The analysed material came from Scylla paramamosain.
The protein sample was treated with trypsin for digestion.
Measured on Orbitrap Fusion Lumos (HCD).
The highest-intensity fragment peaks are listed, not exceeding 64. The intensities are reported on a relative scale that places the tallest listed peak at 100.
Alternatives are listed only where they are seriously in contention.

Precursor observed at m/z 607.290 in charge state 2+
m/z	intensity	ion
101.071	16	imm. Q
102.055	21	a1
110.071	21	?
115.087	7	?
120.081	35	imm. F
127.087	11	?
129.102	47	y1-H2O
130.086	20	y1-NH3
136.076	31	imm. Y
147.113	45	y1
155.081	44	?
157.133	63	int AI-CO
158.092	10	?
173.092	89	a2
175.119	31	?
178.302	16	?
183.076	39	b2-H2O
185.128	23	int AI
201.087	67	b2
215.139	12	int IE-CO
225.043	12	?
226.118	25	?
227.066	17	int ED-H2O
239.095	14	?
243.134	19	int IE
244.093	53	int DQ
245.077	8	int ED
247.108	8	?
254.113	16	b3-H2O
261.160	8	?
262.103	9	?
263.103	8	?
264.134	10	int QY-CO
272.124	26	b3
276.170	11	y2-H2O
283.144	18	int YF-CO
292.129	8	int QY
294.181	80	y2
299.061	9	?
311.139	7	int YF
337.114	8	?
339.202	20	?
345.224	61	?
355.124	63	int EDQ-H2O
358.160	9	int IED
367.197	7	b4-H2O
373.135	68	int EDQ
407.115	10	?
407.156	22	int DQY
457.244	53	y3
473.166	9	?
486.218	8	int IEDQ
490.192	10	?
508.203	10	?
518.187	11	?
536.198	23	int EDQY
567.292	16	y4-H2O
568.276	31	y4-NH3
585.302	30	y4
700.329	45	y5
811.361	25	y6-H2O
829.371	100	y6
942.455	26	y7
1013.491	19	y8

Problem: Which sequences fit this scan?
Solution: EAAIEDQYFK
Reliability: 99%
Competing matches: none

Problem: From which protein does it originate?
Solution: ATP synthase F1 subunit epsilon (O3P69_017098, A0AAW0TUI9), residues 131 to 140.

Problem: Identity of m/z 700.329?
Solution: The peak at m/z 700.329 comes from y5, that is, the last 5 residues (DQYFK), charge 1+.

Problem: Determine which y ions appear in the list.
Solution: y1, y2, y3, y4, y5, y6, y7 and y8.

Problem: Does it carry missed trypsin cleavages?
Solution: There are none.